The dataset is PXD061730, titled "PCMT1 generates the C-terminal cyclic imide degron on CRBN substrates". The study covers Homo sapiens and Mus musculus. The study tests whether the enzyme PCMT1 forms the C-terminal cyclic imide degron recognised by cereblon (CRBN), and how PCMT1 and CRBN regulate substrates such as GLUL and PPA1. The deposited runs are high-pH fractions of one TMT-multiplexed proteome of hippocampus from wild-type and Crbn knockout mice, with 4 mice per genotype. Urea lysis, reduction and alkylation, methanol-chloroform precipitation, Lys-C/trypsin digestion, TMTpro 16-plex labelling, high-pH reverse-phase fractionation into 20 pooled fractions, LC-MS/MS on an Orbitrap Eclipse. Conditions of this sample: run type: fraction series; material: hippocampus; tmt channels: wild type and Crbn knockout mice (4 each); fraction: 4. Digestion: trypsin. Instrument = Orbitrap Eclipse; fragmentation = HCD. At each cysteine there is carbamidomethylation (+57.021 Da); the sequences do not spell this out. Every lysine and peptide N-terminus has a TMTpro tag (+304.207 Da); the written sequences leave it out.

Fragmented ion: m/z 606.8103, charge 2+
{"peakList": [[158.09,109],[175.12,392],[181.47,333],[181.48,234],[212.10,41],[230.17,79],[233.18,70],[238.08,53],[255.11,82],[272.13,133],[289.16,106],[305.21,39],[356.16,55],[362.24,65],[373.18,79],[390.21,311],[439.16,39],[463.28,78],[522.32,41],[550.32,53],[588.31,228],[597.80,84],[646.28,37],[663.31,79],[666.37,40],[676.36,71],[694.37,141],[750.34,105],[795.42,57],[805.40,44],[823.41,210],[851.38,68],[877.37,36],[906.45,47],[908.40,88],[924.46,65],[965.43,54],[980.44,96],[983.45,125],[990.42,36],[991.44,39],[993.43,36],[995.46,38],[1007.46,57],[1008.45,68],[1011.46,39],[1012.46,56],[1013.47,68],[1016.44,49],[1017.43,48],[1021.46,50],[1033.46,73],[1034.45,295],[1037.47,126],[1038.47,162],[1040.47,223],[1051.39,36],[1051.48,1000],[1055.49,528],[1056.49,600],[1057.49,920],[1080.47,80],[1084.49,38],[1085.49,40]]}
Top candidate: GTSGSETNR - 0.99
PTMs: only the fixed ones; Elemental formula: C41[13C]7H82N14[15N]2O20; Error: -0.5 ppm; Cleavages seen: 7 of 8; Protein match: Adenomatous polyposis coli protein (Apc, Q61315); Residues: 1104-1112; Taxon: Mus musculus; Observed mass: 1211.606 Da
Fragment assignments: y1-NH3 (158.09), y1 (175.12), y2-NH3 (272.13), y2 (289.16), whole tag (305.21), b1 (362.24), y3-NH3 (373.18), y3 (390.21), b2 (463.28), a3 (522.32), b3 (550.32), p-H2O(2+) (597.80), y6-NH3 (646.28), y6 (663.31), a5 (666.37), b5-H2O (676.36), b5 (694.37), y7 (750.34), a6 (795.42), b6-H2O (805.40), b6 (823.41), y8 (851.38), b7-H2O (906.45), b7 (924.46)